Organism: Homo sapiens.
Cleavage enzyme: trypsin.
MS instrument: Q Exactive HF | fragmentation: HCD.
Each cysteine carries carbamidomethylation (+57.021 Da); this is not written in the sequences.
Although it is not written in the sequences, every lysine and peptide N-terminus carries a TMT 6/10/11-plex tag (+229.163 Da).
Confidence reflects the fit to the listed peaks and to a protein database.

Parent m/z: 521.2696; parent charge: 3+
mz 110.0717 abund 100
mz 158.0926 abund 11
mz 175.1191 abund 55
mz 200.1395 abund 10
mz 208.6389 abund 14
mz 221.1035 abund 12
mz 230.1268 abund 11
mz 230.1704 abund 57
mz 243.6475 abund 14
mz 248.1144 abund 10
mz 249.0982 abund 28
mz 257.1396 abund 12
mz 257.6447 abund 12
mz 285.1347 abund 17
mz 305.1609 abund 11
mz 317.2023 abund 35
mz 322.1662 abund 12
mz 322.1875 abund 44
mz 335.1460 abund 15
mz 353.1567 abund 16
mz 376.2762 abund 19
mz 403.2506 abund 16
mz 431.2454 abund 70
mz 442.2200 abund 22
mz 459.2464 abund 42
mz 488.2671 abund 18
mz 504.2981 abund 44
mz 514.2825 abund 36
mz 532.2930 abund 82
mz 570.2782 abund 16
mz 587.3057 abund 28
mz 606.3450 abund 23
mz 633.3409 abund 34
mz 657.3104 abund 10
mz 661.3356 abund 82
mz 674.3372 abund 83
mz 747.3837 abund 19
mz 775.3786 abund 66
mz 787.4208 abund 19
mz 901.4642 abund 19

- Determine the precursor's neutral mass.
  That works out to 1560.787 Da: (m/z − 1.00728) × 3.

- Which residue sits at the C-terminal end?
  R, that is, arginine.

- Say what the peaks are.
  175.1191,y1 +R
322.1875,y2 +F
459.2464,y3 +H
230.1268,y3^2
587.3057,y4 +Q
674.3372,y5 +S
787.4208,y6 +L
901.4642,y7 +N
317.2023,b1 +S
431.2454,b2 +N
532.2930,b3 +T
661.3356,b4 +E
775.3786,b5 +N
158.0926,y1-NH3
305.1609,y2-NH3
442.2200,y3-NH3
570.2782,y4-NH3
657.3104,y5-NH3
514.2825,b3-H2O
403.2506,a2
504.2981,a3
633.3409,a4
747.3837,a5
257.1396,int. HF-CO
285.1347,int. HF
335.1460,int. SQH-H2O
353.1567,int. SQH
110.0717,imm(H)
230.1704,cleaved tag

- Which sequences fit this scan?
  SNTENLSQHFR (confidence 99%)

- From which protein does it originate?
  LIM domain and actin-binding protein 1 (LIMA1, Q9UHB6), residues 55 to 65.